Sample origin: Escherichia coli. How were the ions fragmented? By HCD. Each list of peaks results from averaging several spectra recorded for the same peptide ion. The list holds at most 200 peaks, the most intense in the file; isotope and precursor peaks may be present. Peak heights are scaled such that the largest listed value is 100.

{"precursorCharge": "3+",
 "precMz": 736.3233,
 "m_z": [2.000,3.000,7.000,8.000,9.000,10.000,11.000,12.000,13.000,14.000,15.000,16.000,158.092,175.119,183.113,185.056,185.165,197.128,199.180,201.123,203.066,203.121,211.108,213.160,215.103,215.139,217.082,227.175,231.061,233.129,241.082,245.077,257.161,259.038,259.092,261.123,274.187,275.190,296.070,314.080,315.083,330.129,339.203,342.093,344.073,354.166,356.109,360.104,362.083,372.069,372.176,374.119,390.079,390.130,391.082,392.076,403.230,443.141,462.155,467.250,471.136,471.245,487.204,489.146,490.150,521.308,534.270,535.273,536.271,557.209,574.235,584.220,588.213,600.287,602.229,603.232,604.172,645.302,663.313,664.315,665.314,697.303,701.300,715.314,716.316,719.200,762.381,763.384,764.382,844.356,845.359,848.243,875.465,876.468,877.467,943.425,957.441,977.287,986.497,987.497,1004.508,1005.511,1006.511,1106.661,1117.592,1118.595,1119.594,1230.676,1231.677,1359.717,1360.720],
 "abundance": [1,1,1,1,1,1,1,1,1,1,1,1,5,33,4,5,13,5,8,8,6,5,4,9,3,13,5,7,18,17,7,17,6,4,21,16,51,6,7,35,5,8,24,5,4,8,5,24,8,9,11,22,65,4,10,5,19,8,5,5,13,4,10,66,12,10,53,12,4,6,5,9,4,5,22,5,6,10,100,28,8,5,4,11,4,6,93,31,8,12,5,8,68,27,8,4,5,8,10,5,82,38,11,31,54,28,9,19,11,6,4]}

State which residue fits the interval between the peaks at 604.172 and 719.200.
The gap amounts to 115.028; the matching residue is aspartate (D) at residue mass 115.027.

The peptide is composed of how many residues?
18 residues in total.

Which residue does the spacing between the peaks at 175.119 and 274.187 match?
The match is valine (V): gap 99.068, residue mass 99.068.

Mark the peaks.
175.119 y1, 274.187 y2, 403.230 y3, 534.270 y4, 663.313 y5, 762.381 y6, 875.465 y7, 1004.508 y8, 1117.592 y9, 1230.676 y10, 1359.717 y11, 259.038 b2, 390.079 b3, 489.146 b4, 604.172 b5, 719.200 b6, 848.243 b7, 977.287 b8, 158.092 y1-NH3, 257.161 y2-NH3, 645.302 y5-H2O, 986.497 y8-H2O, 372.069 b3-H2O, 471.136 b4-H2O, 362.083 a3, 185.165 internal LV-CO, 199.180 internal LL-CO, 203.066 internal DD-CO, 213.160 internal LV, 215.103 internal VD, 217.082 internal DE-CO, 227.175 internal LL, 231.061 internal DD, 241.082 internal EE-H2O, 245.077 internal DE, 259.092 internal EE, 330.129 internal VDD, 342.093 internal DDE-H2O, 354.166 internal EEL-H2O, 356.109 internal DEE-H2O, 360.104 internal DDE, 372.176 internal EEL, 374.119 internal DEE, 390.130 internal EME, 471.245 internal ELVE, 487.204 internal DEEL, 275.190 y2 13C, 391.082 b3 13C, 490.150 b4 13C, 535.273 y4 13C, 536.271 y4 13C2, 664.315 y5 13C, 665.314 y5 13C2, 763.384 y6 13C, 764.382 y6 13C2, 876.468 y7 13C, 877.467 y7 13C2, 987.497 y8-H2O 13C, 1005.511 y8 13C, 1006.511 y8 13C2, 1118.595 y9 13C, 1119.594 y9 13C2, 1231.677 y10 13C, 1360.720 y11 13C

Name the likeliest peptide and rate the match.
* C[Pyro-carbamidomethyl]DMVDDEELLELVEMEVR | 99%

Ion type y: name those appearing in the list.
y1, y2, y3, y4, y5, y6, y7, y8, y9, y10 and y11.

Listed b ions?
b2, b3, b4, b5, b6, b7 and b8.